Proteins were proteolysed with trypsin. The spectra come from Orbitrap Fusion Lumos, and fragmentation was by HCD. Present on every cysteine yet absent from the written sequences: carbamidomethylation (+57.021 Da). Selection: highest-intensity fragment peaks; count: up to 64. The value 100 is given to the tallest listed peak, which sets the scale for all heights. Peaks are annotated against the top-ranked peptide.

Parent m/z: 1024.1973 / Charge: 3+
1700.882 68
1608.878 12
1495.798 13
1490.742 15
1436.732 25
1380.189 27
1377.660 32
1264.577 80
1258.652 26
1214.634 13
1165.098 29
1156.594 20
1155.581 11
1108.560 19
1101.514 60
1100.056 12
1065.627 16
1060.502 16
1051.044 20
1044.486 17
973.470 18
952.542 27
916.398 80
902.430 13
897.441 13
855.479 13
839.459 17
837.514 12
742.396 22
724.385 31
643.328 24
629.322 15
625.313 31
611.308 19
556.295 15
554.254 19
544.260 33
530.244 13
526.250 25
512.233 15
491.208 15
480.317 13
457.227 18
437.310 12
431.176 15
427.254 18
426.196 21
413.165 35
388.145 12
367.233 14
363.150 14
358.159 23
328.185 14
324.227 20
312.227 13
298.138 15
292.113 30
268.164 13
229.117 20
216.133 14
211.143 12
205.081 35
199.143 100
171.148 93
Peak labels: 205.081: y2, 292.113: y3, 363.150: y4, 491.208: y5, 916.398: y9, 1044.486: y10, 1101.514: y11, 1264.577: y12, 1377.660: y13, 1490.742: y14, 1700.882: y16, 1051.044: y20(2+), 1108.560: y21(2+), 1165.098: y22(2+), 1214.634: y23(2+), 1380.189: y26(2+), 1436.732: y27(2+), 199.143: b2, 312.227: b3, 427.254: b4, 556.295: b5, 643.328: b6, 742.396: b7, 855.479: b8, 1155.581: b11, 1100.056: y21-NH3(2+), 1156.594: y22-NH3(2+), 625.313: b6-H2O, 724.385: b7-H2O, 171.148: a2, 211.143: internal-PL, 216.133: internal-SK, 229.117: internal-ID, 298.138: internal-PEA, 324.227: internal-PLL, 328.185: internal-VID, 358.159: internal-IDE, 388.145: internal-DGQS, 426.196: internal-PEAQ, 431.176: internal-DESV, 437.310: internal-PLLI, 457.227: internal-VIDE, 554.254: internal-PEAQQ
Peptide matches:
1. VVIDESVIDGQSKPLLIYGKPEAQQASGE, probability 99%
Calculated monoisotopic mass: 3069.5870 Da
Precursor mass error: -5.5 ppm
Share of listed intensity explained: 76%
Cleavages seen: 20 of 28
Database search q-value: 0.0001
Measured neutral mass: 3069.570 Da
Order not fixed by the main ion series: G10-Q11, S12-K13, P14-L15, P21-Q24, G28-E29